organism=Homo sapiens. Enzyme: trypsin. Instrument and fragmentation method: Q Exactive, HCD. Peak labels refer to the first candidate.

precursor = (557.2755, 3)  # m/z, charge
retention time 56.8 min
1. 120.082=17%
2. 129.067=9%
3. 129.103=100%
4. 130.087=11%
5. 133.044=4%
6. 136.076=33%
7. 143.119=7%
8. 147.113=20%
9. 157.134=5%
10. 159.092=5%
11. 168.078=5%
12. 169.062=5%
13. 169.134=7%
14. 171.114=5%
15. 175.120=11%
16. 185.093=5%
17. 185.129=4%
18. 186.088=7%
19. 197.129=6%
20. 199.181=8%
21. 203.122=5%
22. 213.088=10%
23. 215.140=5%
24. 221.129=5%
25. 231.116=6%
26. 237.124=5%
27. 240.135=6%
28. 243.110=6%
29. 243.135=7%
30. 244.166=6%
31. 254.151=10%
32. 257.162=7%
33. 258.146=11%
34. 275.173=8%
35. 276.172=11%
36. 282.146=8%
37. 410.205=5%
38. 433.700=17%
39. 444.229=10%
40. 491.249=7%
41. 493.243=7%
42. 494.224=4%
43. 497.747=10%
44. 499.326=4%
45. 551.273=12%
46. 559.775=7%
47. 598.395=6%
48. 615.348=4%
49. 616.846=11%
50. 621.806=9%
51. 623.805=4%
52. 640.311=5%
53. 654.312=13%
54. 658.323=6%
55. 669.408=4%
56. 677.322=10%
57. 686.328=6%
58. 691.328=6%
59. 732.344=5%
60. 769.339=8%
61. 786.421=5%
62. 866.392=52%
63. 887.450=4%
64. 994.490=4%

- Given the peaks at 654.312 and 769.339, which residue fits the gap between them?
  A residue mass of 115.027, that of aspartate (D), matches the observed gap of 115.027.

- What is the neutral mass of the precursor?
  (m/z − 1.00728) × 3 = 1668.805 Da.

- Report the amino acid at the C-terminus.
  Lysine, i.e. K.

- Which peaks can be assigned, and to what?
  - Imm-F, 120.082
- y1-H2O, 129.103
- y1-NH3, 130.087
- Imm-Y, 136.076
- int GL-CO, 143.119
- y1, 147.113
- b2-H2O, 168.078
- b2-NH3, 169.062
- int GL, 171.114
- int PD-CO, 185.093
- b2, 186.088
- int PD, 213.088
- int LE-CO, 215.140
- y4-H2O^2, 237.124
- int LE, 243.135
- y2-H2O, 257.162
- y2-NH3, 258.146
- y2, 275.173
- int FK, 276.172
- b3-NH3, 282.146
- b4-H2O, 410.205
- y7^2, 433.700
- y4, 491.249
- y8^2, 497.747
- precursor-H2O^3, 551.273
- y10^2, 621.806
- y5, 654.312
- b6-H2O, 658.323
- y11-H2O^2, 677.322
- y11^2, 686.328
- y6, 769.339
- b7-H2O, 786.421
- y7, 866.392
- y8, 994.490

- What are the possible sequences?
  QGLETFKPDYSEQK
Match probability: 0.99

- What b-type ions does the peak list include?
  b2.

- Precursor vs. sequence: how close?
  The theoretical value, m/z 557.2738, yields a relative error of +3.1 ppm.

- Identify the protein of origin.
  FMR1-interacting protein NUFIP2 (NUFIP2, Q7Z417), residues 256 to 269.